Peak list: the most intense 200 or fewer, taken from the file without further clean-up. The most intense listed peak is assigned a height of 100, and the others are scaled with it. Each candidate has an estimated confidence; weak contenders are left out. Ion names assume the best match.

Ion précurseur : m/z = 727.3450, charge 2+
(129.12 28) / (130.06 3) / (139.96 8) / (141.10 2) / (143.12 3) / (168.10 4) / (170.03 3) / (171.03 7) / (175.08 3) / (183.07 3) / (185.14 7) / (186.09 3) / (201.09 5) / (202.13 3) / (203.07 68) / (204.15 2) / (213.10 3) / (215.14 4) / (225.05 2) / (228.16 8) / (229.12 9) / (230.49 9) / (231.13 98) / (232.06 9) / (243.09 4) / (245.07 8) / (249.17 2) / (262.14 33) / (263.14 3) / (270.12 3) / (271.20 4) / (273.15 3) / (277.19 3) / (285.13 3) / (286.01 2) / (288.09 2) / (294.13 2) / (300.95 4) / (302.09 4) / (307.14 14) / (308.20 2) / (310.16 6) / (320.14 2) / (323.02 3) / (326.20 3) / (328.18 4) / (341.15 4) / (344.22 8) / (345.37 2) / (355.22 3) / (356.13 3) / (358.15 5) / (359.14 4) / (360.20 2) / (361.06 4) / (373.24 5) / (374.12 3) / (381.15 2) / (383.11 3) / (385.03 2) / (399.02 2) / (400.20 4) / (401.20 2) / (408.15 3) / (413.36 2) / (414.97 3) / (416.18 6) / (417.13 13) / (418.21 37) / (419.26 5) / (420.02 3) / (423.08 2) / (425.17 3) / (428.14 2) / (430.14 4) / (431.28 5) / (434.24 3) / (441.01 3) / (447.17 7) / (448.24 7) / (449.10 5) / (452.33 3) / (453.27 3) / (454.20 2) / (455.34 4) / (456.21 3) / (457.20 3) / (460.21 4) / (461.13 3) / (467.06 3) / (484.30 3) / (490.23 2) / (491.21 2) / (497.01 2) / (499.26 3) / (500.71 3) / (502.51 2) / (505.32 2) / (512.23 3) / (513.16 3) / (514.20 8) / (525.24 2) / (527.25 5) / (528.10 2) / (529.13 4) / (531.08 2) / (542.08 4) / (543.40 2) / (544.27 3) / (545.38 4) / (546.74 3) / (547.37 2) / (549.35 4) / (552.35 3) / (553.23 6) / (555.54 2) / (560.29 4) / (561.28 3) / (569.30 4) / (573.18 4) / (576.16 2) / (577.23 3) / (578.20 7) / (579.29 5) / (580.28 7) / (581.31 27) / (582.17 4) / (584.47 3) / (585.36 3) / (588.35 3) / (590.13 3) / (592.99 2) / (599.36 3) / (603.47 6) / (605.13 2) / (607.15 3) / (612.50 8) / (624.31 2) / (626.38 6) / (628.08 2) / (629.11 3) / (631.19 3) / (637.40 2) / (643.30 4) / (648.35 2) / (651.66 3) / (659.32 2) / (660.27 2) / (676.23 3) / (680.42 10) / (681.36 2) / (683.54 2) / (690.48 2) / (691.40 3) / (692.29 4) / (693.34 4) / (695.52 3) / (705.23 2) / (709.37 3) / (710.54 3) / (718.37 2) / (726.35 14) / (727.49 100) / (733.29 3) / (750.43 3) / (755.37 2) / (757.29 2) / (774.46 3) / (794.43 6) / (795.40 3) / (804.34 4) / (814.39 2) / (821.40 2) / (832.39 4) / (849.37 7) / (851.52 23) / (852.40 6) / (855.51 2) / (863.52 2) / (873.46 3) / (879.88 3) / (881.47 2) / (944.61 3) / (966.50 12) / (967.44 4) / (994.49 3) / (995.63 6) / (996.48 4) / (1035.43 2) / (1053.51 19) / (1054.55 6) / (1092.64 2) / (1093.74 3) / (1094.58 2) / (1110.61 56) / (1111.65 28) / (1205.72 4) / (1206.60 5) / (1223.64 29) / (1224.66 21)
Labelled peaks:
262.14,y2+ +KD
418.21,y4+ +GV
581.31,y5+ +Y
680.42,y6+ +V
794.43,y7+ +N
851.52,y8+ +G
966.50,y9+ +D
1053.51,y10+ +S
1110.61,y11+ +G
1223.64,y12+ +L
612.50,y12++
231.13,b2+ +TE
344.22,b3+ +L
774.46,b8+
873.46,b9+ +V
245.07,y2-NH3+
213.10,b2-H2O+
326.20,b3-H2O+
203.07,a2+
373.24,a4+
419.26,y4+ isotope
582.17,y5+ isotope
681.36,y6+ isotope
795.40,y7+ isotope
852.40,y8+ isotope
967.44,y9+ isotope
1054.55,y10+ isotope
1111.65,y11+ isotope
1224.66,y12+ isotope
Best candidate: TELGSDGNVYGVKD
P(correct): 99%
Monoisotopic mass: 1452.6733 Da
Precursor error: +1.5 ppm
Explained intensity: 42%
Bond coverage: 10 of 13
From protein: coenzyme-B sulfoethylthiotransferase (mcrG, F4BXY2)
Position in protein: 176-189
Taxon: Methanothrix soehngenii
Observed mass: 1452.675 Da
Cleavage: one end was not made by the enzyme
Order not shown by the fragments: T1-E2, G11-V12, K13-D14

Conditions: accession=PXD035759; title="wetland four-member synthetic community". Recorded for this sample: organism: Ruminiclostridium cellulolyticum + Desulfovibrio vulgaris + Methanospirillum hungatei + Methanosaeta concilii; strain: H10 + Hildenborough + JF-1 + GP6; material: cells (quad-culture cell pellet); medium: modified VM medium with 10 g/L cellulose. Cleavage enzyme: trypsin. Acquisition details: instrument LTQ Orbitrap Elite, fragmentation HCD. Fragment m/z values are accurate only to about 0.5.